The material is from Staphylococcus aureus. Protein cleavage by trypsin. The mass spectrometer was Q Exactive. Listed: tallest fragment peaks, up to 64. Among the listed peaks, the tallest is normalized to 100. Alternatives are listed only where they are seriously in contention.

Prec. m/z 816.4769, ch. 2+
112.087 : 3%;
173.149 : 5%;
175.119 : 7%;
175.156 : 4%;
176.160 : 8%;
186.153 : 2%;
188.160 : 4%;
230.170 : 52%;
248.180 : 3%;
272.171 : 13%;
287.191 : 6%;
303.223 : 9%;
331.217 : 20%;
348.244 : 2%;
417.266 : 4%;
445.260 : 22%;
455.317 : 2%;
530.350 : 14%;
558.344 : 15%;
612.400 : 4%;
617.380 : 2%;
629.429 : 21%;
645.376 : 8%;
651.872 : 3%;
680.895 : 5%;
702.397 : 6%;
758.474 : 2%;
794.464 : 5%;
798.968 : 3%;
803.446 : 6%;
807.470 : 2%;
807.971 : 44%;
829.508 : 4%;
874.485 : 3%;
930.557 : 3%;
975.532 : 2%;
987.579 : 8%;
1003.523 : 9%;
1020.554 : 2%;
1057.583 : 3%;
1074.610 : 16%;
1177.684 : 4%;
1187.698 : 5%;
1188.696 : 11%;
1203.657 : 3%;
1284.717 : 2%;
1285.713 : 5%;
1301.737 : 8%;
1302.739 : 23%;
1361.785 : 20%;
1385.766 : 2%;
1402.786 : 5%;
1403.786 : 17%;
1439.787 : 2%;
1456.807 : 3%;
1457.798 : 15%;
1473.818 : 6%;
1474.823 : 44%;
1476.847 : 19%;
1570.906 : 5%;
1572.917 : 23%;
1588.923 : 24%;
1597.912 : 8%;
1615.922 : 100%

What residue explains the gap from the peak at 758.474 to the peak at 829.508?
The step is 71.034; alanine (A) has residue mass 71.037 and matches it.

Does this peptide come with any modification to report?
Yes. To be listed: a TMT 6/10/11-plex tag on the N-terminus and a TMT 6/10/11-plex tag on K9.

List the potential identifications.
{"[+229.1629]-TNLSGTAEK[+229.1629]PR": "99%"}

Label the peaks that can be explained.
* 112.09 = immonium R-NH3
* 175.12 = y1
* 230.17 = whole tag
* 272.17 = y2
* 303.22 = a1
* 331.22 = b1
* 417.27 = a2
* 445.26 = b2
* 530.35 = a3
* 558.34 = b3
* 612.40 = y3-NH3
* 617.38 = a4
* 629.43 = y3
* 645.38 = b4
* 680.90 = b9 2+
* 702.40 = b5
* 758.47 = y4
* 803.45 = b6
* 807.47 = p-H2O 2+
* 807.97 = p-NH3 2+
* 829.51 = y5
* 874.49 = b7
* 930.56 = y6
* 975.53 = a8
* 987.58 = y7
* 1003.52 = b8
* 1057.58 = y8-NH3
* 1074.61 = y8
* 1187.70 = y9
* 1284.72 = y10-NH3
* 1301.74 = y10